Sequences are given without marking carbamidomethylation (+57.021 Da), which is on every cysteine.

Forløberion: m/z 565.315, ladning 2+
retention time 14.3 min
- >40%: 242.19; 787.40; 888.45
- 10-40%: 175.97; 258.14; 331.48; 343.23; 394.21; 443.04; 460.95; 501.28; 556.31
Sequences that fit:
* IKTPEEERK: probable
Formula: C48H84N14O17; Theoretical neutral mass: 1128.6139 Da; Organism: Aquifex aeolicus; Residues whose order the peaks leave open: I1-K2, P4-K9
Matched peaks: 242.19: b2; 343.23: b3; 394.21: y6 2+; 556.31: precursor-H2O 2+; 787.40: y6; 888.45: y7

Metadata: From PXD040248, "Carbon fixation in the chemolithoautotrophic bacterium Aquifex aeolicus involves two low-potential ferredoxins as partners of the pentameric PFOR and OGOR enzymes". Taxonomy: Aquifex aeolicus. enzyme=trypsin. Fragmentation was carried out by HCD, with Q Exactive as the instrument.